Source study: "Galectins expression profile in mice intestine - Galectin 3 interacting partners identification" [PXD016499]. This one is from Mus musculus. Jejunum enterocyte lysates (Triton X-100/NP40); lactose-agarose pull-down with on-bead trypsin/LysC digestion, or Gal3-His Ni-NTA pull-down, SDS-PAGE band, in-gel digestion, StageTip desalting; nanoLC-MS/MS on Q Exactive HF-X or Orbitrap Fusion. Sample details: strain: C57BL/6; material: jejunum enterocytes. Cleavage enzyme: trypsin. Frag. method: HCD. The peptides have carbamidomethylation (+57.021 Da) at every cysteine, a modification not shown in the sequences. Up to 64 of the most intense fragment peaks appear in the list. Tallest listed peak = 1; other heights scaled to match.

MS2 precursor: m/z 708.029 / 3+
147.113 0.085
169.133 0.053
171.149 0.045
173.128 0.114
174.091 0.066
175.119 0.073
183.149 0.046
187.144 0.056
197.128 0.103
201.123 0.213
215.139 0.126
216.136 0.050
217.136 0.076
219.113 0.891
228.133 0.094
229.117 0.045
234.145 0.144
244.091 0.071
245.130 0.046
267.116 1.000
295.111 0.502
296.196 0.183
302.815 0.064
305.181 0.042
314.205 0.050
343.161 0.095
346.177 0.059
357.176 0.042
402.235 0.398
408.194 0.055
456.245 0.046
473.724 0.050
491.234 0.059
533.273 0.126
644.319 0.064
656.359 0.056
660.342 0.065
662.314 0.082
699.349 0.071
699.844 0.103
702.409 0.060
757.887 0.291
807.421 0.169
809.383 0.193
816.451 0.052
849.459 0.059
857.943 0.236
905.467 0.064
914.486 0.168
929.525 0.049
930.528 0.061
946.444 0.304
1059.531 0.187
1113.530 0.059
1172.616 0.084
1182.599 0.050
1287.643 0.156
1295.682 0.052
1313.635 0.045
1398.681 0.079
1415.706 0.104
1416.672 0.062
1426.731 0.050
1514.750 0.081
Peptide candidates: {"YMLTVVQDILHFEMPASK": "99%"}
Calculated mass: 2121.0639 Da
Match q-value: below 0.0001
Taxon: Mus musculus
Order taken from the database: Y1-M2
Assigned peaks:
147.113 0.085 <y1>
169.133 0.053 <n/a>
171.149 0.045 <n/a>
173.128 0.114 <internal-TV-CO>
174.091 0.066 <n/a>
175.119 0.073 <n/a>
183.149 0.046 <n/a>
187.144 0.056 <internal-LT-CO>
197.128 0.103 <internal-LT-H2O>
201.123 0.213 <internal-TV>
215.139 0.126 <internal-LT>
216.136 0.050 <y2-H2O>
217.136 0.076 <internal-ML-CO>
219.113 0.891 <n/a>
228.133 0.094 <internal-VQ>
229.117 0.045 <internal-DI>
234.145 0.144 <y2>
244.091 0.071 <internal-QD>
245.130 0.046 <internal-ML>
267.116 1.000 <a2>
295.111 0.502 <b2>
296.196 0.183 <internal-LTV-H2O>
302.815 0.064 <n/a>
305.181 0.042 <y3>
314.205 0.050 <internal-LTV>
343.161 0.095 <internal-VQD>
346.177 0.059 <internal-MLT>
357.176 0.042 <internal-QDI>
402.235 0.398 <y4>
408.194 0.055 <b3>
456.245 0.046 <internal-VQDI>
473.724 0.050 <y8^2+>
491.234 0.059 <b4-H2O>
533.273 0.126 <y5>
644.319 0.064 <y11^2+>
656.359 0.056 <n/a>
660.342 0.065 <n/a>
662.314 0.082 <y6>
699.349 0.071 <y12-H2O^2+>
699.844 0.103 <y12-NH3^2+>
702.409 0.060 <n/a>
757.887 0.291 <y13^2+>
807.421 0.169 <y14^2+>
809.383 0.193 <y7>
816.451 0.052 <n/a>
849.459 0.059 <n/a>
857.943 0.236 <y15^2+>
905.467 0.064 <y16-H2O^2+>
914.486 0.168 <y16^2+>
929.525 0.049 <n/a>
930.528 0.061 <n/a>
946.444 0.304 <y8>
1059.531 0.187 <y9>
1113.530 0.059 <n/a>
1172.616 0.084 <y10>
1182.599 0.050 <n/a>
1287.643 0.156 <y11>
1295.682 0.052 <b11-H2O>
1313.635 0.045 <n/a>
1398.681 0.079 <y12-NH3>
1415.706 0.104 <y12>
1416.672 0.062 <n/a>
1426.731 0.050 <n/a>
1514.750 0.081 <y13>